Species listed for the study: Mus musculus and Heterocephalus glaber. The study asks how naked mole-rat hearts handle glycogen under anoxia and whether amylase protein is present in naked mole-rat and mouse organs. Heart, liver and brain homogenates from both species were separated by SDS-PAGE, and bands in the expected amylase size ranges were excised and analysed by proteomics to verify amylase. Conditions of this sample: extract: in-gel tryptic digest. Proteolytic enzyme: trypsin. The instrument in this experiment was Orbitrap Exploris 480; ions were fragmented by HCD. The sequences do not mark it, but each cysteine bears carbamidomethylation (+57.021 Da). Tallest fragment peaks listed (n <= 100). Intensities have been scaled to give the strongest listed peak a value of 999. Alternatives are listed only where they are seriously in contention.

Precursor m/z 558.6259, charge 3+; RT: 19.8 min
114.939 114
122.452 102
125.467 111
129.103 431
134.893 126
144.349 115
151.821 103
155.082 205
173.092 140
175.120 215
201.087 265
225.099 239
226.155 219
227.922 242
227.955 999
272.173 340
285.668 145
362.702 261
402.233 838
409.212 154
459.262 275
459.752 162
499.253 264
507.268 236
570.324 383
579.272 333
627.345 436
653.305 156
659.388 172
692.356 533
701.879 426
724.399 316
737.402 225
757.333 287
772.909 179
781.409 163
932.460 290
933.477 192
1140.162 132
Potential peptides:
1) EAAPRPPSSGPGPAPGTK (confidence 90%)
Modified residues: none; Monoisotopic mass: 1672.8533 Da; Precursor mass error: +1.5 ppm; Share of listed intensity explained: 47%; Bonds covered: 8 of 17; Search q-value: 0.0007; Measured neutral mass: 1672.856 Da; Order not fixed by the main ion series: P4-S9, P13-A14, P15-K18
Fragment matches: {"y1-H2O": 129.103, "internal GP": 155.082, "a2": 173.092, "b2": 201.087, "y6²⁺": 285.668, "y8²⁺": 362.702, "y4": 402.233, "b5-H2O": 507.268, "y6": 570.324, "y7": 627.345, "y15²⁺": 701.879, "y8": 724.399, "y16²⁺": 737.402, "y17²⁺": 772.909, "y9": 781.409, "b10-H2O": 932.460}